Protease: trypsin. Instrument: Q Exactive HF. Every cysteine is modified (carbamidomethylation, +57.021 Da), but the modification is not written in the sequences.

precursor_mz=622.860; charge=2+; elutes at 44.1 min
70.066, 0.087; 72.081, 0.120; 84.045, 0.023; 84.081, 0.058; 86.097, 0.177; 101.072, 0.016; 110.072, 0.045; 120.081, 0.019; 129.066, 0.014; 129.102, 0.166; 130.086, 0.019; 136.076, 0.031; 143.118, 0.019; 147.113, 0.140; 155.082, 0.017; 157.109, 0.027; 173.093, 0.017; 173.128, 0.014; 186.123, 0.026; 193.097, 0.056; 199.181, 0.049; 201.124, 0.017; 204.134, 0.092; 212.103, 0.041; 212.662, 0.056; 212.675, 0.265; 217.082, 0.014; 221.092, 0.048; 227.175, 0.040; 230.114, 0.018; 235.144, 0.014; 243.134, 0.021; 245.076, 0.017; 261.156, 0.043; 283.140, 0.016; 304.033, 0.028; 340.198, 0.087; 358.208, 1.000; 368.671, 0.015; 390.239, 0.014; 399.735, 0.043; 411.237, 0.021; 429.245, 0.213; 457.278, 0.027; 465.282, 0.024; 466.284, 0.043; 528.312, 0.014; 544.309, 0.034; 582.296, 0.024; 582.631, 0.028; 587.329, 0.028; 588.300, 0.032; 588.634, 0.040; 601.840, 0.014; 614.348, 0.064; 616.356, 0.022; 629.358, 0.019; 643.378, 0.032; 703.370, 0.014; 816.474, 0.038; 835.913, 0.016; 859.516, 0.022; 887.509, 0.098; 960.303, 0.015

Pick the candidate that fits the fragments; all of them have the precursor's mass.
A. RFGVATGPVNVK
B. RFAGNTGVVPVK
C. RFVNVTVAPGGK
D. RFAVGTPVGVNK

C - RFVNVTVAPGGK.

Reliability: 99%
Marked peaks:
immonium P 70.066
immonium V 72.081
immonium K-NH3 84.081
immonium F 120.081
y1-H2O 129.102
y1-NH3 130.086
y1 147.113
PG internal 155.082
VT-CO internal 173.128
y2-H2O 186.123
VT internal 201.124
y2 204.134
PGG internal 212.103
y3 261.156
APGG internal 283.140
y4-H2O 340.198
y4 358.208
b7-H2O^2+ 399.735
y5 429.245
y6 528.312
precursor-NH3^2+ 614.348
b5 616.356
y7 629.358
b7 816.474
a8 859.516
b8 887.509